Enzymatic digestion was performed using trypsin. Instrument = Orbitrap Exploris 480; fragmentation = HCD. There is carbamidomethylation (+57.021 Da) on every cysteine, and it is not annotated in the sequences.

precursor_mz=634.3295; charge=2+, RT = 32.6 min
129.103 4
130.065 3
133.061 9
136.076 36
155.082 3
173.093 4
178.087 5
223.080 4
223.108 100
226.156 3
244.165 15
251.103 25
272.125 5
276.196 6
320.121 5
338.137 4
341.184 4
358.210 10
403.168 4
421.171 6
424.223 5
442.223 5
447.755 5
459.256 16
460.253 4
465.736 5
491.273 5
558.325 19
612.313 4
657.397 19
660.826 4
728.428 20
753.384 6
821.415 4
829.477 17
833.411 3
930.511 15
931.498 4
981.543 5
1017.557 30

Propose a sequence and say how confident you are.
SYSTTAVVTNPK (prob. 0.99)

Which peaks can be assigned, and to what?
129.103 -> y1-H2O; 136.076 -> imm Y; 155.082 -> internal TA-H2O; 173.093 -> internal TA; 223.108 -> a2; 226.156 -> y2-H2O; 244.165 -> y2; 251.103 -> b2; 320.121 -> b3-H2O; 338.137 -> b3; 341.184 -> y3-NH3; 358.210 -> y3; 421.171 -> b4-H2O; 442.223 -> y4-NH3; 459.256 -> y4; 558.325 -> y5; 657.397 -> y6; 728.428 -> y7; 829.477 -> y8; 930.511 -> y9; 1017.557 -> y10

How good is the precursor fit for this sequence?
Since the calculated m/z is 634.3301, the error works out to -0.9 ppm.

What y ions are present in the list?
y2, y3, y4, y5, y6, y7, y8, y9 and y10.

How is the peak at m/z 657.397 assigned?
The signal at m/z 657.397 is annotated y6: the last 6 residues (VVTNPK), charge 1+.

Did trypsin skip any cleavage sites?
It has none.